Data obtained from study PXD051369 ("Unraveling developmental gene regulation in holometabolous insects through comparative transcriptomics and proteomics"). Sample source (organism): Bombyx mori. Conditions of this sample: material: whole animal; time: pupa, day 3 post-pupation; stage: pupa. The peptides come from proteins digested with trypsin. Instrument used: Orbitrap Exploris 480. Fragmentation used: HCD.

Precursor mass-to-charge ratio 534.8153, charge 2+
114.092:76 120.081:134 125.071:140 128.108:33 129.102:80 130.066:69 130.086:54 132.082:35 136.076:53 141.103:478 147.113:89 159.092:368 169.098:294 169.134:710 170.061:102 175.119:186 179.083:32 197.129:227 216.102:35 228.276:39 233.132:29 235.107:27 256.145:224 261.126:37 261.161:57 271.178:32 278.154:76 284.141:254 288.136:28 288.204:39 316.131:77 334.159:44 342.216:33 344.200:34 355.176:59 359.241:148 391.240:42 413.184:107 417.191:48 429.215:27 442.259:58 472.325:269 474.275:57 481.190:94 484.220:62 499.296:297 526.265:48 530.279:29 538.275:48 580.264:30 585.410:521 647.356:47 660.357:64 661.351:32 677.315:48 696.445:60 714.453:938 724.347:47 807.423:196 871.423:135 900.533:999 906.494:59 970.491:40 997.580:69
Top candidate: APWELLALR
Est. probability: 0.99
Elemental formula: C51H81N13O12; Calculated mass: 1067.6128 Da; Precursor error: +3.1 ppm; Matched intensity: 64%; Bond coverage: 8 of 8; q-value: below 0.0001; From protein: Tyrosine--tRNA ligase (A0A8R2M539); Organism: Bombyx mori
Fragment ions:
| m/z | ion |
|---|---|
| 900.533 | y(7) |
| 714.453 | y(6) |
| 585.410 | y(5) |
| 141.103 | a(2) |
| 159.092 | imm(W) |
| 499.296 | y(8) 2+ |
| 169.098 | b(2) |
| 472.325 | y(4) |
| 284.141 | int. PW |
| 256.145 | int. PW-CO |
| 175.119 | y(1) |
| 359.241 | y(3) |
| 413.184 | int. PWE |
| 316.131 | int. WE |
| 997.580 | y(8) |
| 484.220 | b(4) |
| 696.445 | y(6)-H2O |
| 355.176 | b(3) |
| 442.259 | y(7)-NH3 2+ |
| 526.265 | int. PWEL |
| 288.204 | y(2) |
| 342.216 | y(3)-NH3 |
| 271.178 | y(2)-NH3 |
| 288.136 | int. WE-CO |
| 429.215 | int. WEL |